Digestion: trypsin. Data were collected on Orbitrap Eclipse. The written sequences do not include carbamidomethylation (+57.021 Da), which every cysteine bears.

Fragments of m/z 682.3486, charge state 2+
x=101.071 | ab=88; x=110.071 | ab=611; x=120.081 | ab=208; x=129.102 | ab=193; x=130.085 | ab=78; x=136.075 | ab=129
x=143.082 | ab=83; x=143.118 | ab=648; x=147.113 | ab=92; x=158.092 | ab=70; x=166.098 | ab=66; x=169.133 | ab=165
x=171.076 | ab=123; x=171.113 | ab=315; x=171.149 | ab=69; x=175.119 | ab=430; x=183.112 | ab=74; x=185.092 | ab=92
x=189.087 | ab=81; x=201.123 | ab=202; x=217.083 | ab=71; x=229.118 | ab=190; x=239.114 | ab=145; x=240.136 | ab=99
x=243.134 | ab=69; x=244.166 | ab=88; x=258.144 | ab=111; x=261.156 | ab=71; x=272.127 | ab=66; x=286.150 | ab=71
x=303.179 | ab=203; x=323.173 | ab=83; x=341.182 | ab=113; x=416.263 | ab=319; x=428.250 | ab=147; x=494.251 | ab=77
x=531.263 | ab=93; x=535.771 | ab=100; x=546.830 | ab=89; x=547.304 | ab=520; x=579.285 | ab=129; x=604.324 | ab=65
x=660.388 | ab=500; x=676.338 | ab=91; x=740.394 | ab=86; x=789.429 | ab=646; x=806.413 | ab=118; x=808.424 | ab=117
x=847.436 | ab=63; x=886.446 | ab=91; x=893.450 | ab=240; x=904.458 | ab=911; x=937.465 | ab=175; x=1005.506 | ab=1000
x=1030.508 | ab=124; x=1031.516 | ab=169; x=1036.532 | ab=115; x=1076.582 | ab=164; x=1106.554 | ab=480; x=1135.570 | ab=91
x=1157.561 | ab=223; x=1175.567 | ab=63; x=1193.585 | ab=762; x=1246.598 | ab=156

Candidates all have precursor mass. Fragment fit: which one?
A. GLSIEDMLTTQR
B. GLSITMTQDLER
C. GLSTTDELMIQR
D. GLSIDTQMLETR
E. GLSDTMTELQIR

GLSTTDELMIQR, candidate C.

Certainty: high
Assignments: imm. Q 101.07; a2 143.12; y1-NH3 158.09; ST-H2O internal 171.08; b2 171.11; y1 175.12; LS-H2O internal 183.11; ST internal 189.09; LS internal 201.12; TD internal 217.08; b3-H2O 240.14; EL internal 243.13; b3 258.14; y2-NH3 286.15; y2 303.18; b4-H2O 341.18; y3 416.26; y8-H2O²⁺ 494.25; y4 547.30; y5 660.39; y6 789.43; y7-H2O 886.45; y7 904.46; y8 1005.51; y9 1106.55; y10-H2O 1175.57; y10 1193.59